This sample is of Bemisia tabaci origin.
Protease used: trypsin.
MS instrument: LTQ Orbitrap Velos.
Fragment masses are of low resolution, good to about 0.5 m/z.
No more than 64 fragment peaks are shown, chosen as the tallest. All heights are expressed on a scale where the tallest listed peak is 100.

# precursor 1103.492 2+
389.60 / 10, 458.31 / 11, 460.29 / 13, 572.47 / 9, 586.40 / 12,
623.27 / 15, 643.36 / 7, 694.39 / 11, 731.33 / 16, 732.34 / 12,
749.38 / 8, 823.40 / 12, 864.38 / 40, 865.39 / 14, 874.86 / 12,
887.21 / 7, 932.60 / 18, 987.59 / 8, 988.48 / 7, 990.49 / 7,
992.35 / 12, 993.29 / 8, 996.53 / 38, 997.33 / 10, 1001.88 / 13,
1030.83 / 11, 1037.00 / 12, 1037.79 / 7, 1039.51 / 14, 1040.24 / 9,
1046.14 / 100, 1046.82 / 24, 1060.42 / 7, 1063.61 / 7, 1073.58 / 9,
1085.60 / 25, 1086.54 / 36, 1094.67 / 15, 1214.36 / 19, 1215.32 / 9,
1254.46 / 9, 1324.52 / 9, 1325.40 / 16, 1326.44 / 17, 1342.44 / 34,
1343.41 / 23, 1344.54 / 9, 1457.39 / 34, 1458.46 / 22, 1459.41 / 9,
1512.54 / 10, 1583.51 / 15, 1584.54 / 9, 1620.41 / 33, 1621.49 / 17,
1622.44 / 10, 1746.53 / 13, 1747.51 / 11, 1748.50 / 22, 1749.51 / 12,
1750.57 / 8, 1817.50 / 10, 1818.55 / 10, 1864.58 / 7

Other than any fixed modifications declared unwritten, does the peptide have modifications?
Yes, it is modified: methylthio (MMTS) blocking on C10.

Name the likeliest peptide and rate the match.
DVKDKYDQIC[Methylthio]EEAYANAGK
Estimated confidence: almost certain

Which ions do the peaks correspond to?
460.29  y5
623.27  y6
694.39  y7
823.40  y8
1214.36  y11
1342.44  y12
1457.39  y13
1620.41  y14
1748.50  y15
874.86  y15^2+
932.60  y16^2+
996.53  y17^2+
1046.14  y18^2+
458.31  b4
586.40  b5
749.38  b6
864.38  b7
992.35  b8
1254.46  b10
1512.54  b12
1583.51  b13
1746.53  b14
1817.50  b15
1001.88  b17^2+
1324.52  y12-H2O
1325.40  y12-NH3
1037.00  y18-H2O^2+
731.33  b6-H2O
1094.67  parent-H2O^2+
865.39  b7 M+1
993.29  b8 M+1
1215.32  y11 M+1
1326.44  y12-NH3 M+1
1343.41  y12 M+1
1458.46  y13 M+1
1584.54  b13 M+1
1621.49  y14 M+1
1747.51  b14 M+1
1749.51  y15 M+1
1818.55  b15 M+1

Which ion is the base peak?
m/z 1046.14 is assigned as y18^2+, that is, the last 18 residues (VKDKYDQICEEAYANAGK), charge 2+.

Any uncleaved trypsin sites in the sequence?
Missed after K3 and K5; count 2.

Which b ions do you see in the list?
b4, b5, b6, b7, b8, b10, b12, b13, b14, b15 and b17.

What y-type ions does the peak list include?
y5, y6, y7, y8, y11, y12, y13, y14, y15, y16, y17 and y18.